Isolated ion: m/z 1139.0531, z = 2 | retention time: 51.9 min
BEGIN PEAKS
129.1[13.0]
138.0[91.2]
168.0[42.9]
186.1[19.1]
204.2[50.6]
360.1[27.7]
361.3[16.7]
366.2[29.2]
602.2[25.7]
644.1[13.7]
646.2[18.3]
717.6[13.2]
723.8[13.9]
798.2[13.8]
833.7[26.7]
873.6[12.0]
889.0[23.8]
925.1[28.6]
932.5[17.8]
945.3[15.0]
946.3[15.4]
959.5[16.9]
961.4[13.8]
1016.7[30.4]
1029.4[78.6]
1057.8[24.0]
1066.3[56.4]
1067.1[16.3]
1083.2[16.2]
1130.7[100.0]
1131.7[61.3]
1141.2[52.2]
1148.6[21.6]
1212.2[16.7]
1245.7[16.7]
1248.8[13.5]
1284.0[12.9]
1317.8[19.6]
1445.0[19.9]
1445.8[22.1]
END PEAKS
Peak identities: y10 at 1130.7; y19 2+ at 1029.4; y10 M+1 at 1131.7; b20 2+ at 1066.3; b19 2+ at 1016.7; y3 at 360.1; b8 at 833.7; y5 at 602.2; y20 2+ at 1057.8; y13 at 1445.0; b18 2+ at 959.5; y11 at 1245.7; y17 2+ at 945.3; b9 at 961.4; y6 at 717.6; y1-H2O at 129.1; y7 at 873.6
Candidate peptides:
  YGPASEEVQADSGIRDLENVK - almost certain, 99%
Modified residues: none | Elemental formula: C96H153N27O37 | Calculated mass: 2276.0921 Da | Error: -0.2 ppm | Share of listed intensity explained: 48% | Backbone bonds with an ion: 13 of 20 | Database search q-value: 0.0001 | From protein: Rho guanine nucleotide exchange factor 12 (Arhgef12, Q8R4H2) | Residues: 1284-1304 | Precursor neutral mass: 2276.092 Da | Stretches of unproven order: P3-A4, S5-V8, S12-I14, L17-E18

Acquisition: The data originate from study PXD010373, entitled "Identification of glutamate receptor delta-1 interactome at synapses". Sample: Mus musculus. The sample: strain: Swiss; material: brain synaptic membrane fraction; time: postnatal day 15; extract: immunoprecipitation, on-bead tryptic digest. Digested with trypsin. Fragmentation: HCD; instrument: Orbitrap Fusion Lumos. The fragment scans are low resolution (about ±0.5 m/z).